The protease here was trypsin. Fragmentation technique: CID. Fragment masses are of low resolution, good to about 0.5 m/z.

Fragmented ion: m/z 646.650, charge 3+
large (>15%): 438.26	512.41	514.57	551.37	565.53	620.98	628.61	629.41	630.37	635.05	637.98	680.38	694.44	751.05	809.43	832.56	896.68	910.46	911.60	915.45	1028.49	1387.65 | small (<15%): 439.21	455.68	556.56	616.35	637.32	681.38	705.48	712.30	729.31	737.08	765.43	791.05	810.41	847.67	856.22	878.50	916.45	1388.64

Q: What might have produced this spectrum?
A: LNEDGSIGEITEEIYQK (prob. 0.99)

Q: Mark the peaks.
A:
438.26 y_3
551.37 y_4
680.38 y_5
809.43 y_6
910.46 y_7
455.68 y_7++
512.41 y_8++
705.48 y_12++
856.22 y_15++
616.35 b_6
729.31 b_7
915.45 b_9
1028.49 b_10
514.57 b_10++
565.53 b_11++
1387.65 b_13
694.44 b_13++
751.05 b_14++
832.56 b_15++
896.68 b_16++
712.30 b_7-NH3
556.56 b_11-H2O++
620.98 b_12-H2O++
439.21 y_3 13C
681.38 y_5 13C
810.41 y_6 13C
911.60 y_7 13C
916.45 b_9 13C
1388.64 b_13 13C

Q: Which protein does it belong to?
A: 6-phosphogluconolactonase (SAMN02745229_00043, A0A1M5PNB8, Butyrivibrio fibrisolvens), residues 147 to 163.